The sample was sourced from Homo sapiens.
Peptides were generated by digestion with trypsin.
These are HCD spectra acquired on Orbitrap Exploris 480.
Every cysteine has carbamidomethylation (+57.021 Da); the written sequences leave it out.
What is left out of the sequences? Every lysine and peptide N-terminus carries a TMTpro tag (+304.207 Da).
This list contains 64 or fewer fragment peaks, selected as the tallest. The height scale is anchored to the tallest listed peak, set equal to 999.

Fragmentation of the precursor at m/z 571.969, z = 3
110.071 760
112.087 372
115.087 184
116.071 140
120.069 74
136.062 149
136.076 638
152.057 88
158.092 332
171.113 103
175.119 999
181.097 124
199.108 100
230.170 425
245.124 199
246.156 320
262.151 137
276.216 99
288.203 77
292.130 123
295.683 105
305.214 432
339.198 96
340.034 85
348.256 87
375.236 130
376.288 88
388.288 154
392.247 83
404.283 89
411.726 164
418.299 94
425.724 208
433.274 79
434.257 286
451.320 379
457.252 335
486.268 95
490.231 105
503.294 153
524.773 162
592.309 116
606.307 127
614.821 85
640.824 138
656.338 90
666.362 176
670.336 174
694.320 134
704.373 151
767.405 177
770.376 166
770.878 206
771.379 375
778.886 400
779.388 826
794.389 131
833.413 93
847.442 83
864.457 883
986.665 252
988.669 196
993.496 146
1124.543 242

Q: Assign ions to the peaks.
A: 175.12: y1, 262.15: y2, 375.24: y3, 503.29: y4, 666.36: y5, 767.41: y6, 864.46: y7, 993.50: y8, 1124.54: y9, 640.82: y10^2, 434.26: b1, 295.68: b2^2, 425.72: b4^2, 524.77: b6^2, 606.31: b7^2, 670.34: b8^2, 158.09: y1-17, 245.12: y2-17, 486.27: y4-17, 704.37: b3-17, 833.41: b4-17, 171.11: int(PT-28), 181.10: int(PT-18), 199.11: int(PT), 292.13: int(YQ), 490.23: int(PTYQ), 112.09: imm R-17, 136.08: imm Y, 305.21: tag ion

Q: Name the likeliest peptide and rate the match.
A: ERMEPTYQLSR [99%]

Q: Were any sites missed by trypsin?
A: The peptide has 1, after R2.